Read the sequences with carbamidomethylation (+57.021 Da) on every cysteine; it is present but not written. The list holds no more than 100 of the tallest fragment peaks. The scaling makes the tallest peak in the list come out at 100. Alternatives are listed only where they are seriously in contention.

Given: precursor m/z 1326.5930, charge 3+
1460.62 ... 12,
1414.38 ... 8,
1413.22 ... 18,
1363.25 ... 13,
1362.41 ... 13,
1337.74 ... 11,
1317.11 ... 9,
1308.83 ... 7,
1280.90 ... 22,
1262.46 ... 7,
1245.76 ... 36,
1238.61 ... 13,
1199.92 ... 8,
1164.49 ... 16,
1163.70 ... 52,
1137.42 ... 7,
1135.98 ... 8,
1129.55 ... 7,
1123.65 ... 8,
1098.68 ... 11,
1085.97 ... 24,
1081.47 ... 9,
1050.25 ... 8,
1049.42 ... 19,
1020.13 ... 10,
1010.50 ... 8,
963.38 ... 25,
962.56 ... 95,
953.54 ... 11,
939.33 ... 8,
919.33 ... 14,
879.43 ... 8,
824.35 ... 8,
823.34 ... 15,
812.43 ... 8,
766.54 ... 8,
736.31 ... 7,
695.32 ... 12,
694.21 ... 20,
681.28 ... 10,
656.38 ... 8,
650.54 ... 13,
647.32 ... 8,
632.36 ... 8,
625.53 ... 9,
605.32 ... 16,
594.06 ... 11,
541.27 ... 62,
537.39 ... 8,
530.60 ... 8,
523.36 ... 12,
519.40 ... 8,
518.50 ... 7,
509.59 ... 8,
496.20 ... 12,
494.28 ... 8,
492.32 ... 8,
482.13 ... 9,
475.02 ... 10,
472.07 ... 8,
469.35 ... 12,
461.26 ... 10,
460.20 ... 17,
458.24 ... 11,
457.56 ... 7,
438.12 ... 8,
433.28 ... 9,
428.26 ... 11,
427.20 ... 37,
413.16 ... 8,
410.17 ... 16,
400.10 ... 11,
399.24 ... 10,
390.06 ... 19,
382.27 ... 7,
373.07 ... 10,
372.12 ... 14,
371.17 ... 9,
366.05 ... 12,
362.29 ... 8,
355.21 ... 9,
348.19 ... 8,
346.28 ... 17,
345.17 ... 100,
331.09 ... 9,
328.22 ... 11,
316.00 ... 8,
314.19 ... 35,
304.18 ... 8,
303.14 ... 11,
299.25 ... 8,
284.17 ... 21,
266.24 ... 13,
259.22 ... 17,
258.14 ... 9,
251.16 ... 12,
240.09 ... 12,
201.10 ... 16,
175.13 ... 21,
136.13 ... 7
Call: LSGNMFSTGSGNTYAYGVMDSGYRPN(deam)LSPEEAYDLGR
Match confidence: 45%
Close rivals: LSGNMFSTGSGNTYAYGVMDSGYRPNLSPEEAYDLGR with an M+1 precursor, probability 25%; LSGNMFSTGSGN(deam)TYAYGVMDSGYRPNLSPEEAYDLGR, probability 15%; something unlisted, probability 15%
Organism: Homo sapiens | Measured neutral mass: 3976.757 Da
Annotation under the best match: 136.13 -> imm. Y | 175.13 -> y(1) | 201.10 -> b(2) | 240.09 -> b(3)-H2O | 258.14 -> b(3) | 345.17 -> y(3) | 372.12 -> b(4) | 460.20 -> y(4) | 632.36 -> b(6)-H2O | 694.21 -> y(6) | 695.32 -> y(6) M+1 | 823.34 -> y(7) | 824.35 -> y(7) M+1 | 1049.42 -> y(9) | 1050.25 -> y(9) M+1 | 1085.97 -> y(19)++ | 1135.98 -> y(20)++ | 1163.70 -> y(21)++ | 1245.76 -> y(22)++ | 1280.90 -> y(23)++ | 1460.62 -> a(15)

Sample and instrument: Biological source: Homo sapiens. Experimental condition: run type: fraction series; strain: HCCLM3; material: cultured cells; health: hepatocellular carcinoma; medium: DMEM with 10% fetal bovine serum; extract: whole-cell lysate tryptic peptides, high-pH reversed-phase fractionated; fraction: 5. The digesting enzyme was trypsin. MS/MS on Q Exactive HF, fragmentation by HCD. Low-resolution MS/MS; allow 0.5 m/z on fragment masses.